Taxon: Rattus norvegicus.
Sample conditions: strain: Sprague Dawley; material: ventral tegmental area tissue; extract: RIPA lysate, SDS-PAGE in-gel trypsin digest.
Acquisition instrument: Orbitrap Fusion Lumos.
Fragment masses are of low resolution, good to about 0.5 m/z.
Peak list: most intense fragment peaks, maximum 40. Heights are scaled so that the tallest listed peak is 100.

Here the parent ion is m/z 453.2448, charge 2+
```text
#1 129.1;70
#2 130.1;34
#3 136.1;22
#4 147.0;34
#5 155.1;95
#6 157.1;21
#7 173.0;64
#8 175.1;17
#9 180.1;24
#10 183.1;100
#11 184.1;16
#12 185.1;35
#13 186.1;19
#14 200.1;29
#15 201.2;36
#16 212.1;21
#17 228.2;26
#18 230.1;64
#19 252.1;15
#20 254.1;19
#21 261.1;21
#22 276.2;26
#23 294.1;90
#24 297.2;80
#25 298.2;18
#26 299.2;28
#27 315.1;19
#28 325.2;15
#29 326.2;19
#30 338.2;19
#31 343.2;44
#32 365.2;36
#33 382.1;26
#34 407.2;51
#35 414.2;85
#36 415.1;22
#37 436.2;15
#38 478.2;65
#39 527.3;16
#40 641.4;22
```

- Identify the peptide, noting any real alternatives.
  EANIALM[Oxidation]K
Chance of being right: 0.99

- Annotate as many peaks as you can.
  - 129.1: y1-H2O
- 147.0: y1
- 173.0: a2
- 183.1: b2-H2O
- 201.2: b2
- 276.2: y2-H2O
- 294.1: y2
- 315.1: b3
- 407.2: y3
- 478.2: y4